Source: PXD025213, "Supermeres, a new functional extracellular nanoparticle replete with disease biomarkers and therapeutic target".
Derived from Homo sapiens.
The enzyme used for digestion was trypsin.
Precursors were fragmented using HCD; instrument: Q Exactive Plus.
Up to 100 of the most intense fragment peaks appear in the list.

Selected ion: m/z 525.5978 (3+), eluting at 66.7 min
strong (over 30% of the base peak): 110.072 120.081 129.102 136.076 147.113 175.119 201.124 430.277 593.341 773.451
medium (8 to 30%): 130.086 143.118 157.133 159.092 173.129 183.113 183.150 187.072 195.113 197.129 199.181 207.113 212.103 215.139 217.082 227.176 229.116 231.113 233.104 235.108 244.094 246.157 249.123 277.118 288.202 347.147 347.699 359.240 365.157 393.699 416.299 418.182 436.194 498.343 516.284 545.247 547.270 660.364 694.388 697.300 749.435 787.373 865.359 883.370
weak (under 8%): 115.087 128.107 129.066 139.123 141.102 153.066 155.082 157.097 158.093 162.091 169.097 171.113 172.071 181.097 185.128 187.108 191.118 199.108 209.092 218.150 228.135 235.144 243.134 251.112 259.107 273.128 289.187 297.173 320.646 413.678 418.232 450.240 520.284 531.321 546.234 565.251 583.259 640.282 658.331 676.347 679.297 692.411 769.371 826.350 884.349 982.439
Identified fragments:
- y1 +R, 175.119
- y2 +A, 246.157
- y3 +I, 359.240
- y4 +A, 430.277
- y5 +Y, 593.341
- y5^2, 297.173
- y6 +V, 692.411
- y7 +G, 749.435
- b2 +(+42.01)-AH, 251.112
- b3 +N, 365.157
- b4 +A, 436.194
- b5 +F, 583.259
- b6 +G, 640.282
- b6^2, 320.646
- b7 +G, 697.300
- b8 +E, 826.350
- b8^2, 413.678
- b9 +G, 883.370
- b10 +V, 982.439
- y1-17, 158.093
- b2-18, 233.104
- b3-18, 347.147
- b4-18, 418.182
- b5-18, 565.251
- b7-18, 679.297
- b9-18, 865.359
- internal-GV-28, 129.102
- internal-GV, 157.097
- internal-AI-28, 157.133
- internal-AI, 185.128
- internal-GE, 187.072
- internal-YA-28, 207.113
- internal-YA, 235.108
- internal-GGE, 244.094
- imm. H, 110.072
- imm. F, 120.081
- imm. Y, 136.076
Best hit: (+42.01)-AHNAFGGEGVYAIAR
Confidence: likely, 80%
Observed mass: 1573.772 Da